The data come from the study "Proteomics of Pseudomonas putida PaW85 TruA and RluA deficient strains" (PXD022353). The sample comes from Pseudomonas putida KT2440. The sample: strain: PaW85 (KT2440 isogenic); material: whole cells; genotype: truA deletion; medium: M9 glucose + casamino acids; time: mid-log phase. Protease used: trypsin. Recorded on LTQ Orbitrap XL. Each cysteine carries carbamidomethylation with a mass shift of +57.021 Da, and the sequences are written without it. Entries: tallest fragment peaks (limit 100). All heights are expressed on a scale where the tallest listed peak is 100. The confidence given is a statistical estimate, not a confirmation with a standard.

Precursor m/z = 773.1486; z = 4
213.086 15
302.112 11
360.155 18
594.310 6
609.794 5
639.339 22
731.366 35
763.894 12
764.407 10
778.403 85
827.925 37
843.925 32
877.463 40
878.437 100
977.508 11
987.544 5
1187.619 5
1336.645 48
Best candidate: SKQPDRLFSQPLEQVPDFVFNEDVVR (probable)
Calculated mass: 3088.5618 Da
Precursor mass error: +1.1 ppm
Share of listed intensity explained: 66%
Backbone bonds with an ion: 7 of 25
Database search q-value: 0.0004
From protein: Carboxy-S-adenosyl-L-methionine synthase (cmoA, Q88MX7)
Location: 2-27
Organism: Pseudomonas putida
Precursor neutral mass: 3088.565 Da
Order taken from the database: S1-Q10, P11-E13, P16-F18, N21-R26
Fragment ions: 213.086 [int PD]; 360.155 [int PDF]; 594.310 [b10 2+]; 731.366 [y6]; 763.894 [b13 2+]; 827.925 [b14 2+]; 877.463 [b15 2+]; 878.437 [y7]; 977.508 [y8]; 1187.619 [b10]; 1336.645 [y11]